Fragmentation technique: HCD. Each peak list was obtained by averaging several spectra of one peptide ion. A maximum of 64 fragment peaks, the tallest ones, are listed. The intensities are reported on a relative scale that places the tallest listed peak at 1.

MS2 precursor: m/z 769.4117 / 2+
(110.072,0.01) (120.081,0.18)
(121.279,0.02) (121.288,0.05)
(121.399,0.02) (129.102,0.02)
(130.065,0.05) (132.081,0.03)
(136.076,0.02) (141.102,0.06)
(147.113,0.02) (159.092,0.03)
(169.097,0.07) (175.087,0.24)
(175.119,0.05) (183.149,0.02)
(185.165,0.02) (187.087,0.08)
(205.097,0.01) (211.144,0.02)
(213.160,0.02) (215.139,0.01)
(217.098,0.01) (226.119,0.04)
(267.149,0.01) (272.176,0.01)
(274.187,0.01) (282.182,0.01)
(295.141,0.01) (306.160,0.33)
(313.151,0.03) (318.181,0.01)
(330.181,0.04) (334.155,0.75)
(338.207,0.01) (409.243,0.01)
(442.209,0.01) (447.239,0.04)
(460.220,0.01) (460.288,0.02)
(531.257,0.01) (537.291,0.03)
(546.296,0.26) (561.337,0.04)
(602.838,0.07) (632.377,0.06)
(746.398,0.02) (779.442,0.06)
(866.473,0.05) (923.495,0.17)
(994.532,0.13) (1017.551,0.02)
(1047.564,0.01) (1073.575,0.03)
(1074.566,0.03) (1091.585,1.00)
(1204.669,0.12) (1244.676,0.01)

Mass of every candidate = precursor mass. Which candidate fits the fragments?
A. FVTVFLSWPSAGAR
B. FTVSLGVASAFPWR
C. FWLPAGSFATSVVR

Choice C, FWLPAGSFATSVVR.

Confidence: 0.99
Annotated peaks:
175.119 y1
274.187 y2
460.288 y4
561.337 y5
632.377 y6
779.442 y7
866.473 y8
923.495 y9
994.532 y10
1091.585 y11
546.296 y11^2
1204.669 y12
602.838 y12^2
334.155 b2
447.239 b3
1073.575 y11-H2O
1074.566 y11-NH3
537.291 y11-H2O^2
306.160 a2
141.102 int. PA-CO
169.097 int. PA
183.149 int. LP-CO
211.144 int. LP
226.119 int. PAG
282.182 int. LPA
313.151 int. PAGS
460.220 int. PAGSF
531.257 int. PAGSFA
120.081 Imm-F
159.092 Imm-W